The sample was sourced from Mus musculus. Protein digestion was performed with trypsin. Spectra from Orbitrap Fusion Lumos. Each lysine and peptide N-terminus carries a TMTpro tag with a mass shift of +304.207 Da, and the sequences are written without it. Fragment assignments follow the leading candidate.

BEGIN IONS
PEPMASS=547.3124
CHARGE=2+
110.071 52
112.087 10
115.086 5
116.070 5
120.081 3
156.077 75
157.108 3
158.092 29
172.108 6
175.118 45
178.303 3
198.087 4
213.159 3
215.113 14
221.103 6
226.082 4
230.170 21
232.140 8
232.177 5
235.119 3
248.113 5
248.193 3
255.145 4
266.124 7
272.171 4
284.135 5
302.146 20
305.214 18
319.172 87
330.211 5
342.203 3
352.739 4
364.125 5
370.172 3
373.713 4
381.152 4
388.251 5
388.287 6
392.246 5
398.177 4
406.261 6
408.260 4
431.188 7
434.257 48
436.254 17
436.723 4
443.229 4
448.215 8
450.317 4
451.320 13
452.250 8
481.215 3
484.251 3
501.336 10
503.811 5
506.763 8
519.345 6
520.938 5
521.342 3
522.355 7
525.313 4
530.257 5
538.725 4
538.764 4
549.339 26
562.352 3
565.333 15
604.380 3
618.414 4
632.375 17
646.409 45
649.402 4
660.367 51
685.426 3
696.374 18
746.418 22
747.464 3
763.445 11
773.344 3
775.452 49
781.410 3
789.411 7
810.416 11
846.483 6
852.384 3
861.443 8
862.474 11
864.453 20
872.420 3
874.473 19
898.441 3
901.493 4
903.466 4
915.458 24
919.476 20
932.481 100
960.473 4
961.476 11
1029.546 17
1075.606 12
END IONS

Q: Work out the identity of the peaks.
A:
175.118 y1
232.140 y2
319.172 y3
448.215 y4
660.367 y6
434.257 b1
646.409 b3
775.452 b4
157.108 y1-18
158.092 y1-17
215.113 y2-17
302.146 y3-17
431.188 y4-17
530.257 y5-17
901.493 b6-18
406.261 a1
519.345 a2
618.414 a3
342.203 int(IVE)
112.087 Imm-R-17
305.214 tag ion

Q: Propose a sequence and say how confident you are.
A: EIVESGR (0.95)

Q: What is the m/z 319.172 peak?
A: m/z 319.172, ion y3, the last 3 residues (SGR), charge 1+.

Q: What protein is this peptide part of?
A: Huntingtin-interacting protein 1-related protein (Hip1r, Q9JKY5), residues 847 to 853; number of other genes with the same peptide: 1.

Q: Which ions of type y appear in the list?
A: y1, y2, y3, y4 and y6.

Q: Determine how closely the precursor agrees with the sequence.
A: The error is +0.2 ppm relative to the theoretical m/z of 547.3123.